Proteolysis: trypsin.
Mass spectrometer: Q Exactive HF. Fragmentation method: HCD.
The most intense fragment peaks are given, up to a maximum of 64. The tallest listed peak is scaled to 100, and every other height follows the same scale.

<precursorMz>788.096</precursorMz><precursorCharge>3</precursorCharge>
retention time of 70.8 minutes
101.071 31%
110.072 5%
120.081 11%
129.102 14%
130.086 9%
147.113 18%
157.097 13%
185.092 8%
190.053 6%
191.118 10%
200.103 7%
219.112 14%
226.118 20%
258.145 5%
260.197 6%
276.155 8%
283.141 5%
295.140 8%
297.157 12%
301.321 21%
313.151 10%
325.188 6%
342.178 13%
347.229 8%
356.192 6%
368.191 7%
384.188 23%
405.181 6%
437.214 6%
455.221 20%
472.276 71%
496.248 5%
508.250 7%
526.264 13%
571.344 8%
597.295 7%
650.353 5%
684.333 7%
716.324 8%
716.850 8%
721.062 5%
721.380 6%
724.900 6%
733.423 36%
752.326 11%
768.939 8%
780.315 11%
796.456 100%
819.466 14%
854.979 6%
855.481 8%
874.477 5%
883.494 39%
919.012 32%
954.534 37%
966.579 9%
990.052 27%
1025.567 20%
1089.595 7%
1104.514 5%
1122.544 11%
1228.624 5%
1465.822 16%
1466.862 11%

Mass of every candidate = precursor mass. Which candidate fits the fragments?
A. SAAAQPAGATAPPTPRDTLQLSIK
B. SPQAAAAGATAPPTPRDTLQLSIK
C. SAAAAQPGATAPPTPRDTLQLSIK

B

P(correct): 0.99
Peak labels:
mz,ion
101.07,Q immonium
129.10,y1-H2O
130.09,y1-NH3
147.11,y1
157.10,a2
185.09,b2
200.10,internal QA
226.12,internal PQ
260.20,y2
295.14,b3-H2O
297.16,internal PQA
313.15,b3
342.18,internal QAAA
347.23,y3
356.19,a4
368.19,internal PQAA
384.19,b4
437.21,b5-H2O
455.22,b5
508.25,b6-H2O
526.26,b6
571.34,y5-NH3
597.30,b7
733.42,y13++
768.94,y14++
819.47,y15++
854.98,y16++
855.48,y16++ isotope
883.49,y17++
919.01,y18++
954.53,y19++
990.05,y20++
1025.57,y21++
1089.60,y22++